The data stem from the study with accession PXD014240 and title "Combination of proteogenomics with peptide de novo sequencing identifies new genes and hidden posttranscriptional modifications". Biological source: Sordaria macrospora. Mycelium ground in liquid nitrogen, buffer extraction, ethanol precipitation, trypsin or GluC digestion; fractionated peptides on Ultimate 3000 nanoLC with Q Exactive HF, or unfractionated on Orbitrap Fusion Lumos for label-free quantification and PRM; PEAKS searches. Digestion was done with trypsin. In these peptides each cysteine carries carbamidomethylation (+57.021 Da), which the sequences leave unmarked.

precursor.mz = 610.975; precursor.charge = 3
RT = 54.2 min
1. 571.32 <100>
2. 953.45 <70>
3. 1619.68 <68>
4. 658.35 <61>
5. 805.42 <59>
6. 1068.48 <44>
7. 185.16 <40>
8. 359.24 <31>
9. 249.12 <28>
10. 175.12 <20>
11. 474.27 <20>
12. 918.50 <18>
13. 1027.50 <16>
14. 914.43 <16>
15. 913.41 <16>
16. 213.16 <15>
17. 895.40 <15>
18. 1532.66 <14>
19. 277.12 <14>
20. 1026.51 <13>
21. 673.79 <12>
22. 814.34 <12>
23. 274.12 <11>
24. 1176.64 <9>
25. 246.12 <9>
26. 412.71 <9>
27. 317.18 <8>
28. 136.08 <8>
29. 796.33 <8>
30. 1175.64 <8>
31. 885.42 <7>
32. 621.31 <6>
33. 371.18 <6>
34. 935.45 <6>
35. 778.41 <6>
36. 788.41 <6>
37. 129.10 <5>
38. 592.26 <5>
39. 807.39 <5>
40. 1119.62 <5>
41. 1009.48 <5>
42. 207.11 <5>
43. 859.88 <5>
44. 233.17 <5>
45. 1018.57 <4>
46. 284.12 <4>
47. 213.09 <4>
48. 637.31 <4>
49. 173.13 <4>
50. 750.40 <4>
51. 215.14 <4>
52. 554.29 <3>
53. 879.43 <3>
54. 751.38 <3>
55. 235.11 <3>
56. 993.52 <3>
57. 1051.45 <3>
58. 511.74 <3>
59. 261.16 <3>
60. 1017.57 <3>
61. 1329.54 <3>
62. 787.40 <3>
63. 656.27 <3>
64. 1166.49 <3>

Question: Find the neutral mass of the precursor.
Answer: 1829.903 Da, the result of (m/z minus 1.00728) times 3.

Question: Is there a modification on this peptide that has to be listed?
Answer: The answer is no.

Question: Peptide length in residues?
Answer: Residues: 17.

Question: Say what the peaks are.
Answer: y1 +R = 175.12, y3 +AL = 359.24, y4 +D = 474.27, y5 +P = 571.32, y6 +S = 658.35, y7 +F = 805.42, y8 +L = 918.50, y9 +V = 1017.57, y11 +GT = 1175.64, b2 +FE = 277.12, b6 = 656.27, b8 +GT = 814.34, b9 +V = 913.41, b10 +L = 1026.51, b8-H2O = 796.33, b9-H2O = 895.40, b10-NH3 = 1009.48, a2 = 249.12, a9 = 885.42, internal-VL-CO = 185.16, internal-FS-CO = 207.11, internal-PD = 213.09, internal-VL = 213.16, internal-LF-CO = 233.17, internal-FS = 235.11, internal-LF = 261.16, internal-PDA = 284.12, y11 13C = 1176.64

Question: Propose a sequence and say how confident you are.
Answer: FEANGHGTVLFSPDALR, near certain, 99%